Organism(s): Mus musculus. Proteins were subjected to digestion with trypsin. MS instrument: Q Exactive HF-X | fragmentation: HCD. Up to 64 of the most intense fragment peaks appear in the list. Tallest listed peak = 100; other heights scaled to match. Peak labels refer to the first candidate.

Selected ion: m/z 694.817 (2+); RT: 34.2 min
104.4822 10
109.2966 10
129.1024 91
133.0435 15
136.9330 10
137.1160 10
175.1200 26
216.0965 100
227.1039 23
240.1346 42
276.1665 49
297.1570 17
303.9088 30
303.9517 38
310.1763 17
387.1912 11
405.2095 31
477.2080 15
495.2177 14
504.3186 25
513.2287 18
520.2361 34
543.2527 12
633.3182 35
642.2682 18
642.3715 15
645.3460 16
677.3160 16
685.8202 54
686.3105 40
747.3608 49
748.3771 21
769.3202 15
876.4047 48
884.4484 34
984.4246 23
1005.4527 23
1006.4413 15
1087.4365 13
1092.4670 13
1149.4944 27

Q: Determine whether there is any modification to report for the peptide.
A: Yes, report cyclisation to pyroglutamate on the N-terminus.

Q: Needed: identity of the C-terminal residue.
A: Residue: arginine (R).

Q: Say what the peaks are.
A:
- 175.1200: y1 +R
- 276.1665: y2 +T
- 405.2095: y3 +E
- 520.2361: y4 +D
- 633.3182: y5 +L
- 747.3608: y6 +N
- 876.4047: y7 +E
- 1005.4527: y8 +E
- 1092.4670: y9 +S
- 1149.4944: y10 +G
- 240.1346: b2 +[Gln->pyro-Glu]-QK
- 297.1570: b3 +G
- 513.2287: b5 +SE
- 642.2682: b6 +E
- 984.4246: b9 +NLD
- 495.2177: b5-H2O
- 685.8202: p-H2O 2+
- 686.3105: p-NH3 2+

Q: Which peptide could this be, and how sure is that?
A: [Gln->pyro-Glu]-QKGSEENLDETR
Confidence: 99%

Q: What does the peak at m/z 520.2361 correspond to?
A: The peak at m/z 520.2361 is assigned to y4, which represents the last 4 residues (DETR), charge 1+.